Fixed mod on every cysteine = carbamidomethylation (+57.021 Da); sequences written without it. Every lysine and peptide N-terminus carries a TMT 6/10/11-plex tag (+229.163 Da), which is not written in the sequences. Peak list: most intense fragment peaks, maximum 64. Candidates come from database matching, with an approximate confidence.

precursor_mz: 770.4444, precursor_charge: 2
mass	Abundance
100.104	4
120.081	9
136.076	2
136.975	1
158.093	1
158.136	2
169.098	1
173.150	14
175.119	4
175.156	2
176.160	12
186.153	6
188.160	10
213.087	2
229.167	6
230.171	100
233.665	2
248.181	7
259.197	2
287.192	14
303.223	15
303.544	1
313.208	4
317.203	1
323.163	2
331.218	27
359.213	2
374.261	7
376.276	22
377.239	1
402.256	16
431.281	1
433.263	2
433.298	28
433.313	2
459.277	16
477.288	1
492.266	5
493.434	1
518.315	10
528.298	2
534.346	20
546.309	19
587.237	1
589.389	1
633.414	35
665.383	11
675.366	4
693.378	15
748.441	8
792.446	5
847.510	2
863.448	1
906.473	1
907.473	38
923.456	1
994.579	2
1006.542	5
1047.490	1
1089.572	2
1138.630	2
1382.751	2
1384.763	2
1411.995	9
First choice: TAGSFVDVTGK, 99%
Theoretical neutral mass: 1538.8710 Da
Precursor mass error: +2.1 ppm
Share of listed intensity explained: 76%
Bonds covered: 10 of 10
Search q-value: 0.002
Stretches of unproven order: none
Peak identities: 120.081: Imm-F, 230.171: cleaved tag, 303.223: a1, 331.218: b1, 374.261: a2, 376.276: y1, 402.256: b2, 431.281: a3, 433.298: y2, 459.277: b3, 518.315: a4, 528.298: b4-H2O, 534.346: y3, 546.309: b4, 633.414: y4, 665.383: a5, 675.366: b5-H2O, 693.378: b5, 748.441: y5, 792.446: b6, 847.510: y6, 907.473: b7, 994.579: y7, 1006.542: b8, 1089.572: b9-H2O, 1138.630: y9

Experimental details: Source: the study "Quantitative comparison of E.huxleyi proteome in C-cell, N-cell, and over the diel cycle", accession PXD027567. The sample was prepared from Emiliania huxleyi. Protease used: trypsin. Instrument: Q Exactive HF, HCD.